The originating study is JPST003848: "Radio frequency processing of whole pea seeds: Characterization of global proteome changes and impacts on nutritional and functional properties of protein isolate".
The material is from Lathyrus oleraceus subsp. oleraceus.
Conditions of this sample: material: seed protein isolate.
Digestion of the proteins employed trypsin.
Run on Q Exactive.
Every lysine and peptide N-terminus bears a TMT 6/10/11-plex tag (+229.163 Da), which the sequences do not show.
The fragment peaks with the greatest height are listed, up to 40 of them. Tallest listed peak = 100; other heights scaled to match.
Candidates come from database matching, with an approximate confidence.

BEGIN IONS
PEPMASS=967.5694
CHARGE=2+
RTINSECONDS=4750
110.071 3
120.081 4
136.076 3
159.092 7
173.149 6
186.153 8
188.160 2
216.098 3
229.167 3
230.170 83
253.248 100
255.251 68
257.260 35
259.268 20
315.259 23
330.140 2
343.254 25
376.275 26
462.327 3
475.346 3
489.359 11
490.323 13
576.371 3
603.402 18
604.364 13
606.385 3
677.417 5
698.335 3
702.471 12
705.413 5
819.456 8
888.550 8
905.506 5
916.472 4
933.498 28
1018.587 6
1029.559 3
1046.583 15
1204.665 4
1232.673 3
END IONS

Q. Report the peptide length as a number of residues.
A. Its length is 12 residues.

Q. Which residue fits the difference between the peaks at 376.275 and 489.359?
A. The gap comes to 113.084. The residue that fits is leucine or isoleucine (L/I), residue mass 113.084.

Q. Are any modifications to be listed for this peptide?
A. Negative.

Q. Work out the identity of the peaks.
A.
376.275	y1 +K
489.359	y2 +L
603.402	y3 +N
702.471	y4 +V
888.550	y5 +W
343.254	b1 +I
490.323	b2 +F
604.364	b3 +N
705.413	b4 +T
819.456	b5 +N
933.498	b6 +N
1046.583	b7 +L
916.472	b6-NH3
1029.559	b7-NH3
315.259	a1
462.327	a2
576.371	a3
677.417	a4
905.506	a6
1018.587	a7
330.140	int(NTN)
120.081	Imm-F
159.092	Imm-W
230.170	whole tag

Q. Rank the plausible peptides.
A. IFNTNNLWVNLK, probability 99%

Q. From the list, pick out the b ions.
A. b1, b2, b3, b4, b5, b6 and b7.

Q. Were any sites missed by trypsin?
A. The peptide contains none.

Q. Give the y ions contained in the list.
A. y1, y2, y3, y4 and y5.

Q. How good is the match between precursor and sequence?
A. Theoretical m/z = 967.5668, thus error = +2.7 ppm.